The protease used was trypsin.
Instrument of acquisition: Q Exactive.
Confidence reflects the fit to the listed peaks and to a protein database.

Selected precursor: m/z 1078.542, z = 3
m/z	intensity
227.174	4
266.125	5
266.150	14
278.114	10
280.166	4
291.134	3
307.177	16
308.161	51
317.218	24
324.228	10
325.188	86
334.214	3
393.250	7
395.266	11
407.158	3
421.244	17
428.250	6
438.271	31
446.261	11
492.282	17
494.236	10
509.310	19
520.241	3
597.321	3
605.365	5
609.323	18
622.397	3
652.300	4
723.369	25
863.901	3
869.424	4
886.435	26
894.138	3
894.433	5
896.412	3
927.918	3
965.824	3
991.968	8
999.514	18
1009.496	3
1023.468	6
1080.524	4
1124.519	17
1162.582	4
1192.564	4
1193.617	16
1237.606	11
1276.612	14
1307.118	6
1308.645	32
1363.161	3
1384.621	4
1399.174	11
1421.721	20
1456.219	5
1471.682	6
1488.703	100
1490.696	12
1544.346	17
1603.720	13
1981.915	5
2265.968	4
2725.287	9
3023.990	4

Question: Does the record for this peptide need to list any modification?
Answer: No.

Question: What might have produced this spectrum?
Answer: {"NPILALTELESAHQLDPDNYLYNYELGK": "99%"}

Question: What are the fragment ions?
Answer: {"int(IL)": 227.17, "int(HQ)": 266.13, "int(NY)": 278.11, "b3-H2O": 307.18, "b3-NH3": 308.16, "y3": 317.22, "int(PIL)": 324.23, "b3": 325.19, "int(PILA)": 395.27, "int(NYE)": 407.16, "b4-NH3": 421.24, "y4-H2O": 428.25, "b4": 438.27, "y4": 446.26, "b5-NH3": 492.28, "int(HQLD)": 494.24, "b5": 509.31, "int(NYEL)": 520.24, "b6-NH3": 605.37, "y5": 609.32, "b6": 622.40, "y6": 723.37, "y7": 886.44, "y8": 999.51, "y9": 1162.58, "y10": 1276.61, "y23^2": 1363.16, "y12-NH3": 1471.68, "y12": 1488.70, "y13": 1603.72, "y16": 1981.92, "y23": 2725.29}

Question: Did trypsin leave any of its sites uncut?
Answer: None present.

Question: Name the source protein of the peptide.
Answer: Tetratricopeptide repeat protein (Modular protein) (TPHV1_40136, A0A0B7GVW0, Treponema phagedenis), residues 629 to 656 (shared; other genes: 1).

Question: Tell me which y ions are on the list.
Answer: y3, y4, y5, y6, y7, y8, y9, y10, y12, y13, y16 and y23.